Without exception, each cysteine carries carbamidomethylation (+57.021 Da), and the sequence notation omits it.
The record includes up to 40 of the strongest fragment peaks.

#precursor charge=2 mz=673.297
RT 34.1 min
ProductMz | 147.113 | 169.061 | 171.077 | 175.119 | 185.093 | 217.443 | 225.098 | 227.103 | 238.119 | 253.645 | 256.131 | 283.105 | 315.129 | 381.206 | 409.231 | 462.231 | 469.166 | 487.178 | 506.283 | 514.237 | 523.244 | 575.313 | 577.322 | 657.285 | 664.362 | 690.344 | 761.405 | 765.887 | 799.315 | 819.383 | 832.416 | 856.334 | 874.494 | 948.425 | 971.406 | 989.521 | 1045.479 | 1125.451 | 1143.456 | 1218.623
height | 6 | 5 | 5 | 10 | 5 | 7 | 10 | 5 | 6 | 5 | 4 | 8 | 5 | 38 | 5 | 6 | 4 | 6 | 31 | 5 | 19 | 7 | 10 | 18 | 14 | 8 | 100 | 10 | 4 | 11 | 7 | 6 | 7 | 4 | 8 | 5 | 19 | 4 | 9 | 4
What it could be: {"EGNPEEDLTADR": 0.99}
Modified residues: none
Calculated monoisotopic mass: 1344.5794 Da
Explained intensity: 23%
Backbone bonds with an ion: 7 of 11
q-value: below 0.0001
From protein: Macrophage-capping protein (CAPG, Q865V6)
Taxon: Bos taurus
Fragment matches: y9++ at 523.244; y9 at 1045.479; y7 at 819.383; y1 at 175.119; y6 at 690.344; b3-H2O at 283.105; y5 at 575.313; y4 at 462.231; y9-H2O++ at 514.237; b2-H2O at 169.061; y8 at 948.425

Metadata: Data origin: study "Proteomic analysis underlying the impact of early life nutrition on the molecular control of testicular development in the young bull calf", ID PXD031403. The specimen is from Bos taurus. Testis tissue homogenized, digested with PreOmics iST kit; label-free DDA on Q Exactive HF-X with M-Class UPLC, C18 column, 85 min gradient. The enzyme used for digestion was trypsin. Note that fragmentation was by HCD.